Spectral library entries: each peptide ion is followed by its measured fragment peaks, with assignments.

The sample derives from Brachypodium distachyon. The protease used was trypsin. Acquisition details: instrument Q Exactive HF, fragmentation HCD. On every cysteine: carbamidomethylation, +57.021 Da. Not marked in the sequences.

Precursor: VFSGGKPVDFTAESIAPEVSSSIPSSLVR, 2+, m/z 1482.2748
120.081;72 [imm F]
129.102;556
164.745;71
175.119;215 [y1]
186.124;241 [int(GK)]
215.091;238
219.149;75 [a2]
243.146;156 [int(GGK)]
247.145;96 [b2]
301.150;89
302.635;68
312.156;122 [int(PVD)]
330.177;389 [int(SGGK)]
373.187;72 [b4-H2O]
420.225;140 [a5]
448.219;152 [b5]
477.244;87
526.295;155
576.314;464 [b6]
623.318;124
641.331;94
658.388;866 [y6]
673.368;84 [b7]
772.436;201 [b8]
807.441;193
858.500;71 [y8]
887.462;391 [b9]
945.543;95 [y9]
1032.568;297 [y10]
1034.536;133 [b10]
1118.590;82
1131.632;150 [y11]
1135.570;75 [b11]
1206.605;81 [b12]
1335.659;124 [b13]
1357.733;1000 [y13]
1359.722;199
1422.672;76 [b14]
1428.769;623 [y14]
1465.759;681
1473.312;97
1473.778;107 [precursor-NH3^2+]
1474.678;102
1517.776;96 [b15-H2O]
1518.713;86
1535.771;183 [b15]
1541.855;134 [y15]
1542.823;78
1606.808;282 [b16]
1628.880;282 [y16]
1630.861;71
1757.927;146 [y17]
1828.994;151 [y18]
1829.965;126
1930.027;174 [y19]
1931.986;108 [b19]
2077.074;270 [y20]
2079.052;130
2192.124;145 [y21]
2193.083;139 [b22]
2306.170;96 [b23]
2307.112;100
2388.187;534 [y23]
2391.158;95
Estimated confidence: almost certain